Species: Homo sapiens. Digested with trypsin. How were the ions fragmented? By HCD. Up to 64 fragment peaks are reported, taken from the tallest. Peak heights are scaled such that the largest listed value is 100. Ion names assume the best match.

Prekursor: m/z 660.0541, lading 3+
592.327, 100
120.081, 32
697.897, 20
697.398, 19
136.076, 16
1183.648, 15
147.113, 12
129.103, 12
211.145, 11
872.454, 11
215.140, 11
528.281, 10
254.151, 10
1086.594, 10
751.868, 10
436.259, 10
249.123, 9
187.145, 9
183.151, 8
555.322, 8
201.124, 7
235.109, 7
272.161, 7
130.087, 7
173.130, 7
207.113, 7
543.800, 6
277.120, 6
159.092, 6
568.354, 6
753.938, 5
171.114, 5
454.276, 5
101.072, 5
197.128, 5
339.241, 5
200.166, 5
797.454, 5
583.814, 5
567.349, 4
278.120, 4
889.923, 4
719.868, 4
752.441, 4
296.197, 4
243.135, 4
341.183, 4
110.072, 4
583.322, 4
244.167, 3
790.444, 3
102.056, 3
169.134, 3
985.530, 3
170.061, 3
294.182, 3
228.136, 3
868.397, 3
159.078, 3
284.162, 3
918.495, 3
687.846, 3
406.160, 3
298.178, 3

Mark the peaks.
y1: 147.113
y7: 790.444
y8: 918.495
y10: 1086.594
y10^2: 543.800
y11: 1183.648
y11^2: 592.327
y13^2: 697.398
y14^2: 753.938
y15^2: 797.454
b2: 171.114
b3: 272.161
y1-18: 129.103
y1-17: 130.087
y2-17: 201.124
y11-18^2: 583.322
y11-17^2: 583.814
b3-18: 254.151
b6-18: 567.349
GT internal: 159.078
LP-28 internal: 183.151
TL-28 internal: 187.145
TL-18 internal: 197.128
LP internal: 211.145
TL internal: 215.140
SLP internal: 298.178
immonium Q: 101.072
y13^2 isotope: 697.897

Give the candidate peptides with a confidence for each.
LGTLSLPLPPAQTSDRLAK (99%)

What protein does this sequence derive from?
DNA-directed RNA polymerase I subunit RPA49 (POLR1E, Q9GZS1), residues 396 to 414.

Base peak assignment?
The ion observed at m/z 592.327 is y11^2. It represents the last 11 residues (PPAQTSDRLAK), charge 2+.